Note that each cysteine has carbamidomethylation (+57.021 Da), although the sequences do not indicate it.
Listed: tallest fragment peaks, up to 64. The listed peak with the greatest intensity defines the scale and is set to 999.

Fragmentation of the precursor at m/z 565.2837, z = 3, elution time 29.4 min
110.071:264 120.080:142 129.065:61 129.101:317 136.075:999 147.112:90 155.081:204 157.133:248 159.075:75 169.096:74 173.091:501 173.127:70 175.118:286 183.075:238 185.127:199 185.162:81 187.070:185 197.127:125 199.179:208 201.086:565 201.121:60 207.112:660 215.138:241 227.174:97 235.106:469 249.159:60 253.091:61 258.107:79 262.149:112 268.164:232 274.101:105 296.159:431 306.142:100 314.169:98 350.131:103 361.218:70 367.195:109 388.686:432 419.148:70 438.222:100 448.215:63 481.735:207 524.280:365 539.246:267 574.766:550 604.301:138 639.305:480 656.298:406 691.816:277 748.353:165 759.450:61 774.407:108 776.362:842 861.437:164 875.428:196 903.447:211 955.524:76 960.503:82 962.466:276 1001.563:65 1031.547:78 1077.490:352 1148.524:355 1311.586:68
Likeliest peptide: EIGEAYAVLSDDQKR
Confidence in the match: 90%
Lower-ranked matches: nothing close
Precursor error: -1.5 ppm; Share of listed intensity explained: 14%; Backbone bonds with an ion: 5 of 14; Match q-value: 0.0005; Precursor neutral mass: 1692.829 Da; Order taken from the database: E1-Y6, S10-K14
Fragment matches:
ion	m/z
Y immonium	136.08
y1	175.12
a2	215.14
y6	748.35
y7	861.44
y8	960.50
y9	1031.55
Apparently also in the isolation window: EAIAYADSVHDYVSR/3 at m/z 565.94, with b2 201.09, y2 262.15, b3 314.17, y3 361.22, y4 524.28, y5 639.31, y6 776.36, y7 875.43, y8 962.47, y9 1077.49, y10 1148.52, y11 1311.59

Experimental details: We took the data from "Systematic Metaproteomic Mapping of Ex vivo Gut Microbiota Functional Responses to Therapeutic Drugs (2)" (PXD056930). Experimental condition: organism: human gut metagenome; material: feces (ex vivo cultured gut microbiota). The proteins had been digested by trypsin. Acquired on Orbitrap Exploris 480 with HCD.